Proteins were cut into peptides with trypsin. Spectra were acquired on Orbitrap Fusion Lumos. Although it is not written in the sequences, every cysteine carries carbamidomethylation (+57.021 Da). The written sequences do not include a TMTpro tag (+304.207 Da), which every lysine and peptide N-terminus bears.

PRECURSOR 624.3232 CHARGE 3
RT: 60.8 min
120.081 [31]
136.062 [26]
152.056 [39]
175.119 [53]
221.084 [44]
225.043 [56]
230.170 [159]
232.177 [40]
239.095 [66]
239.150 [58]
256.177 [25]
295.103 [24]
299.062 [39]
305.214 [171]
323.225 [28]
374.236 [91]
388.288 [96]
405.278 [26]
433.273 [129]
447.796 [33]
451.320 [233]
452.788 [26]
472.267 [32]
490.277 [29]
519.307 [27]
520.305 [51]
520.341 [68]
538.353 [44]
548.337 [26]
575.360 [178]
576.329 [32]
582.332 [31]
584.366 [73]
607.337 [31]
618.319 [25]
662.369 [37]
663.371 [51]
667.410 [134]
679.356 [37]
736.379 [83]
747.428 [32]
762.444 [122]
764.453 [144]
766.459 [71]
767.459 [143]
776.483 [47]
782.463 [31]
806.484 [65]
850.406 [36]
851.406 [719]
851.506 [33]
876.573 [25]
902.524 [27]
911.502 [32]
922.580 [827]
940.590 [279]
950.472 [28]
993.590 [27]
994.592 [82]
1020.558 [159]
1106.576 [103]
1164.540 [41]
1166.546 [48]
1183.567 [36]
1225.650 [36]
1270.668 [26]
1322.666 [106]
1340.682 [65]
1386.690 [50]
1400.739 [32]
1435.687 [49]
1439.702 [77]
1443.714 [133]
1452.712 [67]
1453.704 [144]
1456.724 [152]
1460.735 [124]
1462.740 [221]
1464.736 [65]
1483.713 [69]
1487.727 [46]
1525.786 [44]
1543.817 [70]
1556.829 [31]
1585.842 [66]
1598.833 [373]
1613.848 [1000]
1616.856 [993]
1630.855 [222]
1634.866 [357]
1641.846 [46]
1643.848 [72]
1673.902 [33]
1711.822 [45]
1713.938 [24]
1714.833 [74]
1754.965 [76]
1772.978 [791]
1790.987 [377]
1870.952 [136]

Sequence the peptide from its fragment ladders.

Neutral precursor mass: 1869.948 Da, from m/z 624.3232 at charge 3+.

y fragments, read from the C-terminus, starting with one water and one proton (19.018):
y1 451.320: +432.302 = K(+304.21)
y2 618.319: +166.999 = S(+79.97)
y(n) 1020.558: +402.239 = a stretch that the mass alone does not identify
From the last y ion to the intact peptide (MH+): 850.40 = a stretch that the mass alone does not identify

Reading the b ions from the N-terminus, with a proton (1.007) as the start:
b1 433.273: +432.266 = Q with the terminal +304.21
b2 520.305: +87.032 = S
b3 607.337: +87.032 = S
b4 736.379: +129.042 = E
b5 851.406: +115.027 = D
b6 950.472: +99.066 = V
b7 1106.576: +156.104 = R
MH+ minus water minus the last b ion: 746.37 = a stretch that the mass alone does not identify

Given the precursor mass, the b ion at 1106.576 and the y ion at 618.319 break bonds that are 147.07 apart: F

QSSEDVRFS[Phospho]K is the matched peptide, and its calculated mass is 1869.948 Da.

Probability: 0.99
Matched peaks: [(451.320, "y1"), (618.319, "y2"), (1020.558, "y5"), (433.273, "b1"), (520.305, "b2"), (607.337, "b3"), (736.379, "b4"), (851.406, "b5"), (950.472, "b6"), (1106.576, "b7"), (520.341, "y2-H3PO4"), (667.410, "y3-H3PO4"), (922.580, "y5-H3PO4"), (519.307, "y6-H3PO4^2"), (1322.666, "b9-H3PO4"), (405.278, "a1"), (1870.952, "precursor"), (120.081, "F immonium"), (305.214, "intact tag")]